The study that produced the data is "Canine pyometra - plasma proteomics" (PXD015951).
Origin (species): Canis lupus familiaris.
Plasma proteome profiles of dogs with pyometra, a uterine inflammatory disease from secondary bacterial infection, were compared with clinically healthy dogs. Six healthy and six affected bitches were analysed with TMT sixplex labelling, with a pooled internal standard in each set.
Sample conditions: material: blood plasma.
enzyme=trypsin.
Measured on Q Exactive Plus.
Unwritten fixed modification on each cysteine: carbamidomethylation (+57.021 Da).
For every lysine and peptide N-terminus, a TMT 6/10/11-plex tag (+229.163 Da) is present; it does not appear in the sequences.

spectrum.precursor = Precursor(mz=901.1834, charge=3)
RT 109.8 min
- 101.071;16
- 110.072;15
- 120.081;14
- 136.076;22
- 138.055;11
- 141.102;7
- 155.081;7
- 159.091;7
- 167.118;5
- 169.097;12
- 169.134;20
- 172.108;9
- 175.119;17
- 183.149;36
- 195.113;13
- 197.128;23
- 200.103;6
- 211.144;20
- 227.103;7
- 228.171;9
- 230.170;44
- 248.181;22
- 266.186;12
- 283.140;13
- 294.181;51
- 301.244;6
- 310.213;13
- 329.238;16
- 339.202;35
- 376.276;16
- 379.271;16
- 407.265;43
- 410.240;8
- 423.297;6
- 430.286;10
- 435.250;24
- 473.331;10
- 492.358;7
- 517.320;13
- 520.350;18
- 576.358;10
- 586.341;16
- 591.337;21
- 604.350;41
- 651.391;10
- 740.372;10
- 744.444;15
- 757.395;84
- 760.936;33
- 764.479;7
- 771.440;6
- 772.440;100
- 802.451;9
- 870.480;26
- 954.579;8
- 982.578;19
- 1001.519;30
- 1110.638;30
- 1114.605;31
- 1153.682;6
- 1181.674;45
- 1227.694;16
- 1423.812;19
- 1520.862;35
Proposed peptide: VTSSPAPIQAPPVILMLPGQSVNR
Probability correct: 99%
Modifications: only the fixed ones; Monoisotopic mass: 2700.5199 Da; Precursor mass error: +3.1 ppm; Share of listed intensity explained: 82%; Backbone bonds with an ion: 15 of 23; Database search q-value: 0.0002; Taxon: Canis lupus; Precursor neutral mass: 2700.528 Da
Fragment ions:
ion	m/z
immonium Q	101.071
internal PA-CO	141.102
internal PG	155.081
internal PP-CO	167.118
internal PA	169.097
internal PV-CO	169.134
internal QA-CO	172.108
y1	175.119
internal PI-CO	183.149
internal PP	195.113
internal PV	197.128
internal QA	200.103
internal PI	211.144
whole tag	230.170
internal PGQ	283.140
internal PPV	294.181
a1	301.244
internal PVI	310.213
b1	329.238
internal PIQ	339.202
internal PPVI	407.265
internal APIQ	410.240
internal PVIL	423.297
b2	430.286
b3	517.320
internal PPVIL	520.350
a4	576.358
b4-H2O	586.341
b4	604.350
internal PPVILM	651.391
y7-NH3	740.372
a6	744.444
y7	757.395
y14 2+	760.936
b6	772.440
y8	870.480
a8	954.579
b8	982.578
y9	1001.519
b9	1110.638
y10	1114.605
a10	1153.682
b10	1181.674
y11	1227.694
y13	1423.812
y14	1520.862